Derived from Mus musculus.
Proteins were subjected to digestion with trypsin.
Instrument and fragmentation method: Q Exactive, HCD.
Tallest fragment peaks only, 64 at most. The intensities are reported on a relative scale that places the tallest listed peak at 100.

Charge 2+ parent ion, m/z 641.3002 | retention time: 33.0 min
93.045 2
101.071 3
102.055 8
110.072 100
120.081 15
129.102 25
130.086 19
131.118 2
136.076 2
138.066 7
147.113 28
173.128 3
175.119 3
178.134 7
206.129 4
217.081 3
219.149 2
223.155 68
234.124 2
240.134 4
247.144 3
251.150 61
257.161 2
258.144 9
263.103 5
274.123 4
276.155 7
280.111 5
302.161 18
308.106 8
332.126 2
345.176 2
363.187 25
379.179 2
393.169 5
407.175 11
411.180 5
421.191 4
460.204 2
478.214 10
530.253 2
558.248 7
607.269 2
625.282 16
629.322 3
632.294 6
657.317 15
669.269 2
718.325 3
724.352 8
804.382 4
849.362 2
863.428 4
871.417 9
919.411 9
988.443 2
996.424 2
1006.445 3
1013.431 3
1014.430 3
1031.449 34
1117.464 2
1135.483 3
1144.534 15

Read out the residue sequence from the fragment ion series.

The precursor appears at m/z 641.3002 with charge 2+; its neutral mass is 1280.586 Da.

The y-ion series, read from the C-terminus, with a start of 19.018 (water plus a proton):
y1 147.113: +128.095 = K
y2 276.155: +129.042 = E
y3 363.187: +87.032 = S
y4 478.214: +115.027 = D
y5 625.282: +147.068 = F
y6 724.352: +99.070 = V
y7 871.417: +147.065 = F
y8 1031.449: +160.032 = C(+57.02)
y9 1144.534: +113.085 = L/I
Difference between MH+ and the last y ion: 137.06 = H

b-ion ladder, read starting at the N-terminus, from a single proton (1.007):
b2 251.150: +250.143 = maybe H + L/I; order not shown
b3 411.180: +160.030 = C(+57.02)
b4 558.248: +147.068 = F
b5 657.317: +99.069 = V
b6 804.382: +147.065 = F
b7 919.411: +115.029 = D
b8 1006.445: +87.034 = S
b9 1135.483: +129.038 = E
Going from the last b ion to the whole peptide (MH+ minus water): 128.10 = K

The spectrum is assigned to HLC[Carbamidomethyl]FVFDSEK, calculated mass 1280.586 Da. Telling L from I takes more than these masses.

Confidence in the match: 0.99
Peak assignments: 102.055 -> immonium E, 110.072 -> immonium H, 120.081 -> immonium F, 129.102 -> y1-H2O, 130.086 -> y1-NH3, 147.113 -> y1, 217.081 -> SE internal, 219.149 -> FV-CO internal, 223.155 -> a2, 247.144 -> FV internal, 251.150 -> b2, 258.144 -> y2-H2O, 263.103 -> FD internal, 274.123 -> LC[Carbamidomethyl] internal, 276.155 -> y2, 280.111 -> C[Carbamidomethyl]F-CO internal, 308.106 -> C[Carbamidomethyl]F internal, 345.176 -> y3-H2O, 363.187 -> y3, 393.169 -> b3-H2O, 407.175 -> C[Carbamidomethyl]FV internal, 411.180 -> b3, 421.191 -> LC[Carbamidomethyl]F internal, 460.204 -> y4-H2O, 478.214 -> y4, 530.253 -> a4, 558.248 -> b4, 607.269 -> y5-H2O, 625.282 -> y5, 629.322 -> a5, 632.294 -> prec-H2O 2+, 657.317 -> b5, 724.352 -> y6, 804.382 -> b6, 871.417 -> y7, 919.411 -> b7, 1006.445 -> b8, 1013.431 -> y8-H2O, 1014.430 -> y8-NH3, 1031.449 -> y8, 1135.483 -> b9, 1144.534 -> y9